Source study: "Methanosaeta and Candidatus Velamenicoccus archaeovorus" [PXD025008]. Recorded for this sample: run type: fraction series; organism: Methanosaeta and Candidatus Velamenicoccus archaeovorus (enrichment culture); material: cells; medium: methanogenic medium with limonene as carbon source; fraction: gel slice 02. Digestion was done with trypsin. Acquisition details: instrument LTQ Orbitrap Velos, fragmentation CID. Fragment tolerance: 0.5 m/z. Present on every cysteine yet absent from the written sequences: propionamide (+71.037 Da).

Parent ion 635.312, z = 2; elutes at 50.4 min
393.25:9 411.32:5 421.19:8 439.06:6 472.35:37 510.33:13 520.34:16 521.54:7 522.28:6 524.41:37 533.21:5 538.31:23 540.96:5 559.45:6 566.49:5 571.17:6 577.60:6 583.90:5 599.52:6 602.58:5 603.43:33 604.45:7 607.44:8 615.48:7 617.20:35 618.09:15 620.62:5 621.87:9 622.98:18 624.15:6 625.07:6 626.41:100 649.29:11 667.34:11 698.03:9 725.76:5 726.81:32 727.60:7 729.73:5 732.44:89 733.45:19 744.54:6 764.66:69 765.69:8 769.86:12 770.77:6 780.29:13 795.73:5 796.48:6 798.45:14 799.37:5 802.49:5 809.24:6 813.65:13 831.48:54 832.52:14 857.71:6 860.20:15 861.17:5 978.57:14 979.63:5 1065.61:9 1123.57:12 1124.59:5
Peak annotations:
- 472.35: y4
- 603.43: y5
- 732.44: y6
- 831.48: y7
- 978.57: y8
- 1065.61: y9
- 538.31: b5
- 667.34: b6
- 798.45: b7
- 1123.57: b10
- 421.19: b4-H2O
- 520.34: b5-H2O
- 649.29: b6-H2O
- 411.32: a4
- 510.33: a5
- 626.41: precursor-H2O^2+
- 604.45: y5 isotope
- 733.45: y6 isotope
- 799.37: b7 isotope
- 832.52: y7 isotope
- 979.63: y8 isotope
- 1124.59: b10 isotope
Plausible peptides:
- FGSFVEMPVEK	99%
Modifications: none
Molecular formula: C59H88N12O17S
Intensity explained: 52%
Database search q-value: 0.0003
Order not shown by the fragments: F1-G2, P8-E10